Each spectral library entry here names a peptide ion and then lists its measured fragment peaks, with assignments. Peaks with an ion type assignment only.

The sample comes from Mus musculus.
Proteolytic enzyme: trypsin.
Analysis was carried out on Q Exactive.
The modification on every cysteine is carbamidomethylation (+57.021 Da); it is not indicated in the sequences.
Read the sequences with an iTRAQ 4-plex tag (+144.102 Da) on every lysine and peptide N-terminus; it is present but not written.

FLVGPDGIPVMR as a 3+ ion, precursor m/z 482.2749
{502.281, 100} y4 / {561.352, 31} b4 / {405.262, 31} b2 /
{504.330, 30} b3 / {175.119, 22} y1 / {292.178, 20} b1 /
{405.228, 18} y3 / {169.134, 16} internal PV-CO / {251.644, 16} y4^2 /
{270.108, 13} internal GPD / {289.133, 13} y2-NH3 / {306.159, 12} y2 /
{197.128, 12} internal PV / {485.253, 9} y4-NH3 / {830.453, 9} b7 /
{773.432, 9} b6 / {476.335, 8} a3 / {145.109, 7} whole tag /
{120.081, 6} imm(F) / {213.087, 5} internal PD / {672.387, 5} y6 /
{158.092, 5} y1-NH3 / {377.267, 4} a2 / {394.208, 4} y7^2 /
{327.130, 3} internal GPDG / {264.183, 3} a1 / {484.270, 3} y4-H2O /
{787.411, 3} y7 / {127.087, 3} internal GP-CO / {155.082, 2} internal GP /
{328.169, 2} internal PVM / {388.202, 2} y3-NH3
P(correct): 0.99

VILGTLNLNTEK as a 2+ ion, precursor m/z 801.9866
{244.177, 100} b1 / {291.215, 89} y1 / {145.108, 75} whole tag /
{357.262, 70} b2 / {635.348, 41} y4 / {1133.628, 37} y9 /
{216.182, 36} a1 / {521.305, 34} y3 / {420.257, 32} y2 /
{470.345, 26} b3 / {748.433, 22} y5 / {610.405, 22} b5-H2O /
{862.478, 19} y6 / {1246.713, 18} y10 / {228.134, 17} internal LN /
{527.368, 16} b4 / {171.113, 16} internal LG / {402.247, 15} y2-H2O /
{618.323, 13} y4-NH3 / {975.559, 13} y7 / {442.351, 12} a3 /
{1116.607, 12} y9-NH3 / {143.118, 12} internal LG-CO / {284.196, 11} internal ILG /
{329.267, 11} a2 / {1076.613, 9} y8 / {628.415, 9} b5
P(correct): 0.99

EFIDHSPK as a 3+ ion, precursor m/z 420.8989
{291.215, 100} y1 / {110.071, 43} imm(H) / {145.108, 35} whole tag /
{388.268, 30} y2 / {649.333, 25} b4 / {120.081, 18} imm(F) /
{274.152, 10} b1 / {534.305, 6} b3 / {246.157, 4} a1 /
{475.301, 4} y3 / {194.638, 3} y2^2 / {225.099, 3} internal HS
P(correct): 0.99